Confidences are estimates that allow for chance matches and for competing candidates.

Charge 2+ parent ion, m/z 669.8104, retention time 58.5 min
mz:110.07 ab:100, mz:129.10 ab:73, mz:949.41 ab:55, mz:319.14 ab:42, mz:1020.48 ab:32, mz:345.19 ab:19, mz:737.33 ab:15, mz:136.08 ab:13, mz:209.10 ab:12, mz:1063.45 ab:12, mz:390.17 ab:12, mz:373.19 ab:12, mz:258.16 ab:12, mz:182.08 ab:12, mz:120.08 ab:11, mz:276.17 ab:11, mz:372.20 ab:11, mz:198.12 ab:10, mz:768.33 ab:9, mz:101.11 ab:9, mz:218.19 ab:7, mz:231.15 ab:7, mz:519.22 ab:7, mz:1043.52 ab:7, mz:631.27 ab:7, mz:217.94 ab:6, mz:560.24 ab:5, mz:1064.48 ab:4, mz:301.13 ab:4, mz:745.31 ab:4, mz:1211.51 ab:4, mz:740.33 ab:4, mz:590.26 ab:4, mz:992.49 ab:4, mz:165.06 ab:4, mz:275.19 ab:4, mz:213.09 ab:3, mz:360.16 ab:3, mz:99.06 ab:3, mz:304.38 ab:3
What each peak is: {"101.11": "a1", "110.07": "immonium H", "120.08": "immonium F", "136.08": "immonium Y", "182.08": "y1", "209.10": "internal AH", "213.09": "internal PD", "258.16": "b2-H2O", "276.17": "b2", "319.14": "y2", "360.16": "y6-H2O^2", "372.20": "b3-H2O", "373.19": "b3-NH3", "390.17": "y3", "519.22": "y4", "590.26": "y5", "631.27": "internal PDFAEA", "737.33": "y6", "949.41": "y8", "992.49": "a9", "1020.48": "b9", "1063.45": "y9"}
Leading candidate: KFNPDFAEAHY, 99%
PTMs: none
Monoisotopic mass: 1337.6041 Da
From protein: Anaphase-promoting complex subunit 5 (ANAPC5, Q9UJX4)
Protein positions: 245-255
Taxon: Homo sapiens
Measured neutral mass: 1337.606 Da

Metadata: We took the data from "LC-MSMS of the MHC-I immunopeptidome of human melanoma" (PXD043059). The sample was obtained from Homo sapiens. Recorded for this sample: extract: MHC class I immunoprecipitated peptides. These peptides were analyzed without prior protease digestion. These spectra were measured on orbitrap.